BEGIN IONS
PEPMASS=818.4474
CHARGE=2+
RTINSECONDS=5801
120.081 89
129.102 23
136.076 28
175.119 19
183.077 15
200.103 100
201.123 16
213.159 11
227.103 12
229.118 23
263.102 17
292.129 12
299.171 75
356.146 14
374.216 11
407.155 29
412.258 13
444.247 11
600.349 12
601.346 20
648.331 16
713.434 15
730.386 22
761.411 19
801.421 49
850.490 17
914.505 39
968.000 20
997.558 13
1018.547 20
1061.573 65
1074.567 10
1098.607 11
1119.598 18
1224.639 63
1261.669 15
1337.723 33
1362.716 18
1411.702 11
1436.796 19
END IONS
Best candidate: AQVLYFLAENLAQR
Certainty: 99%
Precursor error: +1.3 ppm; Protein match: Aldehyde dehydrogenase (NAD(+)) (Pden_3898, A1B8X0); Species: Paracoccus denitrificans; Measured neutral mass: 1634.880 Da
Marked peaks: imm. F 120.081 | imm. Y 136.076 | y1 175.119 | b2-NH3 183.077 | b2 200.103 | internal VL 213.159 | b3 299.171 | y3 374.216 | b4 412.258 | y5 601.346 | y6 730.386 | y7 801.421 | y8 914.505 | y9 1061.573 | y10 1224.639 | y11 1337.723 | y12 1436.796

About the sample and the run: The sample was taken from Paracoccus denitrificans SD1. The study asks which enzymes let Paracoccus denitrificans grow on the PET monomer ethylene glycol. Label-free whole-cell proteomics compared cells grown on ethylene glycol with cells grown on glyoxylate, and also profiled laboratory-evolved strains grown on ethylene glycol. Protease used: trypsin. Setup: Orbitrap Exploris 480, HCD.